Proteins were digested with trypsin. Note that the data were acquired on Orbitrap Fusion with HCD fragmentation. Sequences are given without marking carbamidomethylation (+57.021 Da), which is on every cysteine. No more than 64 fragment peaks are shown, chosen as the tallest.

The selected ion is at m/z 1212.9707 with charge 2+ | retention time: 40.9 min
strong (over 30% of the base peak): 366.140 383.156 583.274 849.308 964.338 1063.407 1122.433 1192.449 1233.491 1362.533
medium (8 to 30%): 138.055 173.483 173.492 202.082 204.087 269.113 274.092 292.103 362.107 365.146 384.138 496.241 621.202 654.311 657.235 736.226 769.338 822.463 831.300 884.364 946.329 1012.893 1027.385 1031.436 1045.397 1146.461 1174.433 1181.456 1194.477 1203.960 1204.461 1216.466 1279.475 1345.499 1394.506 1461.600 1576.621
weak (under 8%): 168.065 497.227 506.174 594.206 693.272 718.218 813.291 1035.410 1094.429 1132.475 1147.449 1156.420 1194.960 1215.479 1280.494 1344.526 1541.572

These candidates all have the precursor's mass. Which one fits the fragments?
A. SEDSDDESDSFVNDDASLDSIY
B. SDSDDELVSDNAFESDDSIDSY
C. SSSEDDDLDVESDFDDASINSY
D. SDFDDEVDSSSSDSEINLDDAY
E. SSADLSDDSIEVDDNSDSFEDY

C; SSSEDDDLDVESDFDDASINSY.

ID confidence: 0.99
Fragment ions: 202.082 -> int(NS), 269.113 -> y(2)+, 365.146 -> y(3)-H2O+, 383.156 -> y(3)+, 496.241 -> y(4)+, 506.174 -> b(5)+, 583.274 -> y(5)+, 621.202 -> b(6)+, 654.311 -> y(6)+, 718.218 -> b(7)-H2O+, 736.226 -> b(7)+, 769.338 -> y(7)+, 831.300 -> b(8)-H2O+, 849.308 -> b(8)+, 884.364 -> y(8)+, 946.329 -> b(9)-H2O+, 964.338 -> b(9)+, 1031.436 -> y(9)+, 1035.410 -> a(10)+, 1045.397 -> b(10)-H2O+, 1063.407 -> b(10)+, 1146.461 -> y(10)+, 1174.433 -> b(11)-H2O+, 1192.449 -> b(11)+, 1203.960 -> precursor-H2O++, 1204.461 -> precursor-NH3++, 1215.479 -> y(11)-H2O+, 1216.466 -> y(11)-NH3+, 1233.491 -> y(11)+, 1279.475 -> b(12)+, 1344.526 -> y(12)-H2O+, 1345.499 -> y(12)-NH3+, 1362.533 -> y(12)+, 1394.506 -> b(13)+, 1461.600 -> y(13)+, 1541.572 -> b(14)+, 1576.621 -> y(14)+